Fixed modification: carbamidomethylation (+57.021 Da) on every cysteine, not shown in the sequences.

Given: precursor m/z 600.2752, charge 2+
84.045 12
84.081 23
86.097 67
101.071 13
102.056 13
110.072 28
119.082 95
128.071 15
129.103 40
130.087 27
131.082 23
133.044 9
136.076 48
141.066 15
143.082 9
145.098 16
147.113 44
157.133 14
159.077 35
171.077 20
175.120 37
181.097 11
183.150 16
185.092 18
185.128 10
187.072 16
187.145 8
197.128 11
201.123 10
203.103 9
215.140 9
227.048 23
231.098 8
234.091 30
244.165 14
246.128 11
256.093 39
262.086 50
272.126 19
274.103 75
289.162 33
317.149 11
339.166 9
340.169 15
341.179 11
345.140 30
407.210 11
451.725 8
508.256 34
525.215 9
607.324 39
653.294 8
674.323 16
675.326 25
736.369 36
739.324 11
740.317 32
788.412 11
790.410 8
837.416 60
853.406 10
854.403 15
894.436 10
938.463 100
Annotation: y1 (175.120), y3 (407.210), y4 (508.256), y5 (607.324), y6 (736.369), y7 (837.416), y8 (938.463), b2 (262.086), a2 (234.091), imm E-18 (84.045), imm E (102.056), imm C(cam) (133.044)
Best candidate: TCTTEVTMTR
Assignment confidence: 99%
Formula: C46H82N14O19S2
Error: +3.0 ppm
Intensity explained: 28%
Cleavages seen: 7 of 9
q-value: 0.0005
Protein match: OCIA domain-containing protein (CELE_F48C1.6, O01572)
Position in protein: 48-57
Precursor neutral mass: 1198.536 Da

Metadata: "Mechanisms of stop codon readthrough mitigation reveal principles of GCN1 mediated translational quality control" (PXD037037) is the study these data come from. Organisms in this study: Caenorhabditis elegans and Homo sapiens. The proteins were cleaved with trypsin. MS instrument: Q Exactive HF | fragmentation: HCD.